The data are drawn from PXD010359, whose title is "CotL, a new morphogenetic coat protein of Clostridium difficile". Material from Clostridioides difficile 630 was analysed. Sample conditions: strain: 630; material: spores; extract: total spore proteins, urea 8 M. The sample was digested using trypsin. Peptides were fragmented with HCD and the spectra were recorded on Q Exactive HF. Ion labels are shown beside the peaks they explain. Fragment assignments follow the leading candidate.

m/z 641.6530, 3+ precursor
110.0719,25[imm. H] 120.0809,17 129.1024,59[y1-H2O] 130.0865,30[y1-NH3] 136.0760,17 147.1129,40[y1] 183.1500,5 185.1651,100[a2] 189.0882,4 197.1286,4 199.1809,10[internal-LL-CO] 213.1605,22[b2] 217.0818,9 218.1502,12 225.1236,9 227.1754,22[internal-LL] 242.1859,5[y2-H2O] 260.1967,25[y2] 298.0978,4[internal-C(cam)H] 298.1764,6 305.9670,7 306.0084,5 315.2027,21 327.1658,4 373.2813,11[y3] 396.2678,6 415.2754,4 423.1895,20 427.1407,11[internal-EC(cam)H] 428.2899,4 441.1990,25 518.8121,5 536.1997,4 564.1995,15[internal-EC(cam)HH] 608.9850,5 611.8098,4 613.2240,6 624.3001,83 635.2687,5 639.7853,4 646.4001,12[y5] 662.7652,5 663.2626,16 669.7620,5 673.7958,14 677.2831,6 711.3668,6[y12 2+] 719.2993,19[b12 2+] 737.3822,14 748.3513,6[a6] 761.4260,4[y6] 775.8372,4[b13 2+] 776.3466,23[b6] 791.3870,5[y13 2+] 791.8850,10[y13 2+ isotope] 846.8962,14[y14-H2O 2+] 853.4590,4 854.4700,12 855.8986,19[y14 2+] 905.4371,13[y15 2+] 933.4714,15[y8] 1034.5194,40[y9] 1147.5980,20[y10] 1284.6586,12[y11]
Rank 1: IVEC(cam)HHITGDDC(cam)LLLK, 0.99
Molecular formula: C82H135N23O26S2 | Share of listed intensity explained: 62% | Backbone bonds with an ion: 14 of 15 | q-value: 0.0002 | From protein: Transcriptional regulator, AsnC/Lrp family (CD630_35440, Q181E4) | Measured neutral mass: 1921.937 Da